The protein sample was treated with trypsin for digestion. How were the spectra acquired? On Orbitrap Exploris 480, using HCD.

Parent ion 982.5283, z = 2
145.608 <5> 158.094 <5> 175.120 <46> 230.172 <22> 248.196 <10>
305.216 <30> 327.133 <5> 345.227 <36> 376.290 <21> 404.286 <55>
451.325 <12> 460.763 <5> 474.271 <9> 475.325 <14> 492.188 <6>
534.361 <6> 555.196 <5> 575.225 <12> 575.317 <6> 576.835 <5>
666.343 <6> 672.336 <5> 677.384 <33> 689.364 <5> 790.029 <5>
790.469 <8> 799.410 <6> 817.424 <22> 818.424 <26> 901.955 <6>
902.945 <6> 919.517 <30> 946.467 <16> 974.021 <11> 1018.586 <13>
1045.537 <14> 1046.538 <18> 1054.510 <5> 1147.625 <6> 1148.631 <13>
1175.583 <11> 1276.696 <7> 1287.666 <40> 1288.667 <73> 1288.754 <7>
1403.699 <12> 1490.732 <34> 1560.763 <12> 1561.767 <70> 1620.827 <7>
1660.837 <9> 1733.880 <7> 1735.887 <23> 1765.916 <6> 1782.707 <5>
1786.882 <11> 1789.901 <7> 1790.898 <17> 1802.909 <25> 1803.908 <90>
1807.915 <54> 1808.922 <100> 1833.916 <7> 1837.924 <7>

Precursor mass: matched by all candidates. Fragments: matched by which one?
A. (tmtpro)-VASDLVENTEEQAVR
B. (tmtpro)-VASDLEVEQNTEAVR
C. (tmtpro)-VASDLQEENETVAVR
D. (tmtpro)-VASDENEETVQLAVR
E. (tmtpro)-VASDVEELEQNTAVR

The answer is (tmtpro)-VASDLEVEQNTEAVR, option B. The matched b and y ions number 11 for A, 17 for B, 9 for C, 8 for D and 10 for E.

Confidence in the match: 99%
Explained peaks:
m/z 158.094: y1-NH3
m/z 175.120: y1
m/z 305.216: cleaved tag
m/z 345.227: y3
m/z 376.290: a1
m/z 404.286: b1
m/z 474.271: y4
m/z 475.325: b2
m/z 534.361: a3
m/z 575.317: y5
m/z 672.336: y6-NH3
m/z 677.384: b4
m/z 689.364: y6
m/z 790.469: b5
m/z 799.410: y7-H2O
m/z 817.424: y7
m/z 919.517: b6
m/z 946.467: y8
m/z 1018.586: b7
m/z 1045.537: y9
m/z 1147.625: b8
m/z 1287.666: y11
m/z 1560.763: y14